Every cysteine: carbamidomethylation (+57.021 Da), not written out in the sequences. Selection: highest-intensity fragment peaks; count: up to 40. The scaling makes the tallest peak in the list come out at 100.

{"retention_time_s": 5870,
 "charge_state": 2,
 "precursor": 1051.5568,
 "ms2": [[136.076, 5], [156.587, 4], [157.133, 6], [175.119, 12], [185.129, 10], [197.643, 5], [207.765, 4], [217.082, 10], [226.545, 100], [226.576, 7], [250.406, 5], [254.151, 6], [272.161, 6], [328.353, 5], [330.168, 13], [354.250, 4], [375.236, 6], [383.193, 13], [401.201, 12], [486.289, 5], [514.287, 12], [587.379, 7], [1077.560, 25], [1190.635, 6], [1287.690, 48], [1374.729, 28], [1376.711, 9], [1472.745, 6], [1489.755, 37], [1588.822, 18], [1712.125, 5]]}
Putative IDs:
  ALSELVDSPLPYDDVLSLR (firm)
Mods: none | Monoisotopic mass: 2101.0943 Da | Bonds covered: 11 of 18 | Order not shown by the fragments: A1-L2, P11-L16, S17-L18
Explained peaks: {"1287.690": "y11", "1489.755": "y13", "1374.729": "y12", "1077.560": "y9", "1588.822": "y14", "383.193": "b4-H2O", "330.168": "int. LSE", "514.287": "b5", "175.119": "y1", "401.201": "b4", "185.129": "b2", "217.082": "int. SE", "157.133": "a2", "375.236": "y3", "254.151": "b3-H2O", "1190.635": "y10", "272.161": "b3", "486.289": "a5", "136.076": "imm(Y)"}

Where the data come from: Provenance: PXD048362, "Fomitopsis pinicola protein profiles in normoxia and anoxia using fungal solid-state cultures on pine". Species sampled: Fomitopsis pinicola. The proteins were cleaved with trypsin. Run on Orbitrap Exploris 480.